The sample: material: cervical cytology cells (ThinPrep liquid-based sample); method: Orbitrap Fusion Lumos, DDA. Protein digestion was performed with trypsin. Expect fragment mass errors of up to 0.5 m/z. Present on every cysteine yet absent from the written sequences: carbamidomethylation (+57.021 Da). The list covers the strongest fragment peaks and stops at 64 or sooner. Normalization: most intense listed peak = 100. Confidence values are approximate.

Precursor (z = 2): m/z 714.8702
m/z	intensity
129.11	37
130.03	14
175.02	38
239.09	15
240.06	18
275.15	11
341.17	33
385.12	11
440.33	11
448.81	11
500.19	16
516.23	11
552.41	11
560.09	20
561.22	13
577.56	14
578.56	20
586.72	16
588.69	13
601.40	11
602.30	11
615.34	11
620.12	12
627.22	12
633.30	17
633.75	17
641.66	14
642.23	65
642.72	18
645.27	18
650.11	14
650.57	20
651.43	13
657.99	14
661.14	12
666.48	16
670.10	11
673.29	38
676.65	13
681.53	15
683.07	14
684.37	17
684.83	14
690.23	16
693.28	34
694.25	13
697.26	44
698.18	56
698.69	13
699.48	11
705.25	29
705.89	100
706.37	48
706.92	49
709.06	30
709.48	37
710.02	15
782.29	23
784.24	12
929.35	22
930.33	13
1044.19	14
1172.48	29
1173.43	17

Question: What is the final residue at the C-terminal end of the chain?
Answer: Arginine (R)

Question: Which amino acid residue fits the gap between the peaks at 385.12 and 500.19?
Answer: The peaks are 115.07 apart, matching aspartate (D) with residue mass 115.03.

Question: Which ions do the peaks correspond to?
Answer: y1+ (175.02), y4+ (516.23), y5+ (645.27), y6+ (782.29), y7+ (929.35), y9+ (1172.48), y9++ (586.72), b3+ (385.12), b4+ (500.19), b6+ (784.24), b2-H2O+ (239.09), b2-NH3+ (240.06), precursor-H2O++ (705.89), y7+ M+1 (930.33), y9+ M+1 (1173.43)

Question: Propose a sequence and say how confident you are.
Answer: KQQDFHEVNKR
Assignment confidence: confident